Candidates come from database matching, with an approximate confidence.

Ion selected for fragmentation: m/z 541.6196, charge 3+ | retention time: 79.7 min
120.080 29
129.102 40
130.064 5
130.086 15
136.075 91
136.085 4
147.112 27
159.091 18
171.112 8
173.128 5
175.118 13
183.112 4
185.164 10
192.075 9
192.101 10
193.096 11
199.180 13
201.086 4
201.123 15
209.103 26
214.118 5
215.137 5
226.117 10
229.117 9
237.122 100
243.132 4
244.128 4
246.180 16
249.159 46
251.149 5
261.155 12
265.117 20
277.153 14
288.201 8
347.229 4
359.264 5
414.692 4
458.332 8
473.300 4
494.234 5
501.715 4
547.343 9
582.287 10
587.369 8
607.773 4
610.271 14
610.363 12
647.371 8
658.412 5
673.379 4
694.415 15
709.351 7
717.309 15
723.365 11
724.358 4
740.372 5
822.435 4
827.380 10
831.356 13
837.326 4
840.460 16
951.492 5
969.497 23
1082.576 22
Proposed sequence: TYYIIETEHLVNK (99%)
Formula: C75H115N17O23 | Backbone bonds with an ion: 8 of 12 | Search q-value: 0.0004 | Protein match: Trafficking protein particle complex subunit 5 (MEDL_13356, A0A8S3QTW2) | Position in protein: 113-125 | Protein's organism: Mytilus edulis | Residues the ladder does not order: T1-Y2, Y3-I4, T7-E8, L10-V11
Assignments:
147.112: y1 +K
261.155: y2 +N
473.300: y4 +LV
610.363: y5 +H
840.460: y7 +TE
969.497: y8 +E
1082.576: y9 +I
265.117: b2 +TY
129.102: y1-18
130.086: y1-17
244.128: y2-17
822.435: y7-18
951.492: y8-18
237.122: a2
214.118: VN internal
215.137: IE-28 internal
243.132: IE internal
249.159: YI-28 internal
251.149: HL internal
277.153: YI internal
136.075: immonium Y
Probably mixed in: RSETQDNVFSLSLK, 3+, precursor 541.95. Ions: y3 347.229, y5 547.343, y6 694.415, b6 717.309, b7 831.356

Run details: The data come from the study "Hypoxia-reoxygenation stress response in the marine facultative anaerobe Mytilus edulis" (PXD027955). The material is from Mytilus edulis. The sample: material: digestive gland mitochondria; extract: phosphoprotein enrichment; treatment: normoxic control. Proteolysis: trypsin. These spectra were measured on Q Exactive.